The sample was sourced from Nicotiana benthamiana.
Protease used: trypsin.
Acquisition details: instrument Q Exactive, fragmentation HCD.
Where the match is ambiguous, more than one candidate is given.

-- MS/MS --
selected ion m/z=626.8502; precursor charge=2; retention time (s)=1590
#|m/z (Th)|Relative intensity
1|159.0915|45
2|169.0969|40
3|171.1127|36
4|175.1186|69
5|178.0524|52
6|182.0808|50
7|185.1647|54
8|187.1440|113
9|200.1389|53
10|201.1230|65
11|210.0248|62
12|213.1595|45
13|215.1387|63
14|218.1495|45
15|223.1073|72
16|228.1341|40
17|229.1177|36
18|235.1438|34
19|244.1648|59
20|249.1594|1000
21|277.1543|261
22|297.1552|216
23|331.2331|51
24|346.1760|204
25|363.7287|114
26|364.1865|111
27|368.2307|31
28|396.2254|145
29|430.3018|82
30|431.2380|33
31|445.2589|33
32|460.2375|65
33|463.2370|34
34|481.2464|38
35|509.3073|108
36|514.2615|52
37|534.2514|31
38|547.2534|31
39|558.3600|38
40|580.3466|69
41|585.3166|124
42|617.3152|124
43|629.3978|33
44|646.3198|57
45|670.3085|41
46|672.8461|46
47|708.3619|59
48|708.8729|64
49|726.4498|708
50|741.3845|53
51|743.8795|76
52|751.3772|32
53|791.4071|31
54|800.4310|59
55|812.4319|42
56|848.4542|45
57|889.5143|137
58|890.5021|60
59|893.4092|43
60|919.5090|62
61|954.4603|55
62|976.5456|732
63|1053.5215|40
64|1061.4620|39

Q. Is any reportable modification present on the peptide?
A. No.

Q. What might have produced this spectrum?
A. YISYPAQVLAK
Confidence: firm

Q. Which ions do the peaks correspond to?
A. y2 = 218.1495, y3 = 331.2331, y4 = 430.3018, y5 = 558.3600, y6 = 629.3978, y7 = 726.4498, y7++ = 363.7287, y8 = 889.5143, y8++ = 445.2589, y9 = 976.5456, b2 = 277.1543, b3 = 364.1865, y2-H2O = 200.1389, y2-NH3 = 201.1230, b3-H2O = 346.1760, a2 = 249.1594, internal-PA = 169.0969, internal-VL-CO = 185.1647, internal-VL = 213.1595, internal-QV = 228.1341, internal-PAQ = 297.1552, internal-PAQV = 396.2254, internal-PAQVL = 509.3073, internal-PAQVLA = 580.3466